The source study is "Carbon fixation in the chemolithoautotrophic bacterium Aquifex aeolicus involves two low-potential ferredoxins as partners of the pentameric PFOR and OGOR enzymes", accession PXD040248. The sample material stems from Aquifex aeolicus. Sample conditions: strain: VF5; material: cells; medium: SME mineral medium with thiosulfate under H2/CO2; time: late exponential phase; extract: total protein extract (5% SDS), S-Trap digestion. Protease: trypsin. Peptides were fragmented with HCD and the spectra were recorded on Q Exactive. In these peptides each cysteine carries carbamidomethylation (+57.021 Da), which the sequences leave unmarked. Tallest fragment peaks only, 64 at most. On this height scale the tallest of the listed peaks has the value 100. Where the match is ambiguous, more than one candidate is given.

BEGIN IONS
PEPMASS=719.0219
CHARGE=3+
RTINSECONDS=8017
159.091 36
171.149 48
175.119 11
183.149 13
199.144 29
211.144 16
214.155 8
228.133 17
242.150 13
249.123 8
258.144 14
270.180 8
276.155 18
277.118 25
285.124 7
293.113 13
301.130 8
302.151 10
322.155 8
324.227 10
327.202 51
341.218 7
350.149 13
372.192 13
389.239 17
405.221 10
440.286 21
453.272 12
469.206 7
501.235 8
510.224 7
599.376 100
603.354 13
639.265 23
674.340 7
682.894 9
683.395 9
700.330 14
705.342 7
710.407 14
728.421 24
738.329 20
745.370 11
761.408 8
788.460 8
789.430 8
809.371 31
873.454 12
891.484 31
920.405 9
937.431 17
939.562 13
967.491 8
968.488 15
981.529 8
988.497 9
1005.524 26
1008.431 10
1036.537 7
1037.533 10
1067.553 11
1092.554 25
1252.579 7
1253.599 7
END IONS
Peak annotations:
  276.155 y2
  389.239 y3
  599.376 y5
  728.421 y6
  891.484 y7
  1005.524 y8
  1092.554 y9
  1252.579 y10
  199.144 b2
  327.202 b3
  440.286 b4
  603.354 b5
  789.430 b6
  258.144 y2-H2O
  710.407 y6-H2O
  988.497 y8-NH3
  171.149 a2
  183.149 PL-CO internal
  211.144 PL internal
  214.155 QL-CO internal
  228.133 VQ internal
  242.150 QL internal
  293.113 YE internal
  301.130 WN internal
  322.155 YW-CO internal
  324.227 PLL internal
  341.218 VQL internal
  350.149 YW internal
  453.272 EPLL internal
  159.091 immonium W
Likeliest peptide: VVQLYWNCSNYEPLLEK
Confidence: very high, 99%
Formula: C99H147N23O29S
Protein: Heterodisulfide reductase subunit B (aq_394, O66714)
Position in protein: 92-108
Residues the ladder does not order: P13-L14, E16-K17